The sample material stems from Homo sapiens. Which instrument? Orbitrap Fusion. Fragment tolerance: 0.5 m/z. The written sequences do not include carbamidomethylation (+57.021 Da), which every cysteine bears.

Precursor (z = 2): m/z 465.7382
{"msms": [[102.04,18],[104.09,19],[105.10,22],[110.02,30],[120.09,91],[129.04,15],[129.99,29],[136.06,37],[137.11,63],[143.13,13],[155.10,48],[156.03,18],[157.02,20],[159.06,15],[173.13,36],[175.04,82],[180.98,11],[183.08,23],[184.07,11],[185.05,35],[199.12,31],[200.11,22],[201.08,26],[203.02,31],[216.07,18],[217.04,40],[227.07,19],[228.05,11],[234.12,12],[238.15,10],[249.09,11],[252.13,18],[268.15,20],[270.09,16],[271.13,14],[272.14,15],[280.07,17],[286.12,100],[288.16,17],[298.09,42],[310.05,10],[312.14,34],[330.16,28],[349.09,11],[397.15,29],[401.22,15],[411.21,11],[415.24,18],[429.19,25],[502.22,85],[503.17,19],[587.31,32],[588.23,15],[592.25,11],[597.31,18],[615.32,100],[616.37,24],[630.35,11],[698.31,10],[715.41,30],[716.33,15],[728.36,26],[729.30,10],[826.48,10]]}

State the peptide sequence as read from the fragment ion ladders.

Precursor neutral mass is 929.462 Da (m/z 465.7382, charge state 2+).

y ladder (C-terminus first), start = water + proton (19.018):
y? 155.10: +136.08 = an unread stretch
y? 286.12: +131.02 = M
y? 415.24: +129.12 = E
y? 502.22: +86.98 = S
y? 615.32: +113.10 = L/I
y? 728.36: +113.04 = L/I
What is left from the last y ion to MH+: 202.11 = a mass that would fit A + M, or D + S, or T + T

b series, N-terminal end first, starting from the mass of a proton (1.007):
b2 203.02: +202.01 = a mass that would fit A + M, or D + S, or T + T
b4 429.19: +226.17 = a mass that would fit E + P, or L/I + L/I

The steps fix <gap 202.01>LLSEM<gap 136.08>, where a mass stands for residues that they leave open. Mass does not tell L from I, so L stands for either.

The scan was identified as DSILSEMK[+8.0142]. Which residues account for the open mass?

Gap 202.01 -> DS (202.059)
Gap 136.08 -> K[+8.0142] (136.109)
Whole peptide: calculated 929.462 Da, measured 929.462.

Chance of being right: 0.99
Annotated peaks: {"104.09": "immonium M", "137.11": "y1-H2O", "155.10": "y1", "175.04": "a2", "185.05": "b2-H2O", "203.02": "b2", "268.15": "y2-H2O", "286.12": "y2", "288.16": "a3", "298.09": "b3-H2O", "397.15": "y3-H2O", "401.22": "a4", "411.21": "b4-H2O", "415.24": "y3", "429.19": "b4", "502.22": "y4", "503.17": "y4 13C", "597.31": "y5-H2O", "615.32": "y5", "616.37": "y5 13C", "728.36": "y6", "729.30": "y6 13C"}